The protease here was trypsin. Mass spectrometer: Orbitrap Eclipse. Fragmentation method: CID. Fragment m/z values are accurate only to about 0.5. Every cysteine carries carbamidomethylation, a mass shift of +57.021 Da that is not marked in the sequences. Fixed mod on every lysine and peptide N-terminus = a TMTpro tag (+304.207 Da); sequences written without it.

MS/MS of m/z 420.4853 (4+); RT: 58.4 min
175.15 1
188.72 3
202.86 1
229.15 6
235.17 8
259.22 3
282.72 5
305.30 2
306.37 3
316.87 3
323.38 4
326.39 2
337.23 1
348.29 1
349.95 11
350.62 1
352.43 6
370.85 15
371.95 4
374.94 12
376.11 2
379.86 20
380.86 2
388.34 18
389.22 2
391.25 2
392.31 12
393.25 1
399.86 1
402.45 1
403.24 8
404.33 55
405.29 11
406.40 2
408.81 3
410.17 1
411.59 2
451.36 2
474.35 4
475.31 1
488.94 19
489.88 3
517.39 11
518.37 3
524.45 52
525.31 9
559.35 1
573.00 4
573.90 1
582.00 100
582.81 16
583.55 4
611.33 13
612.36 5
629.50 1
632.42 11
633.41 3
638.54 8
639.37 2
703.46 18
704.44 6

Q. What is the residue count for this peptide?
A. It contains 11 residues.

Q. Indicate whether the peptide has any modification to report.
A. No, none to report.

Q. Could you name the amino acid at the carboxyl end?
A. R, arginine.

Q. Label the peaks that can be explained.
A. y8+++ (349.95), y5++ (374.94), y9+++ (388.34), b1 (404.33), b1 iso1 (405.29), y3 (474.35), y3 iso1 (475.31), y7++ (488.94), b2 (517.39), b2 iso1 (518.37), y8++ (524.45), y9++ (582.00), y4 (611.33), y4 iso1 (612.36), b3 (632.42), b3 iso1 (633.41), y10++ (638.54), b4 (703.46), b4 iso1 (704.44)

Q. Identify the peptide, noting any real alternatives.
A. VLDAMPHHWIR, probability 99%

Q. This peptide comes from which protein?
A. Diacylglycerol kinase epsilon (DGKE, P52429), residues 119 to 129.

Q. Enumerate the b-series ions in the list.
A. b1, b2, b3 and b4.

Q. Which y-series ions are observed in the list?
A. y3, y4, y5, y7, y8, y9 and y10.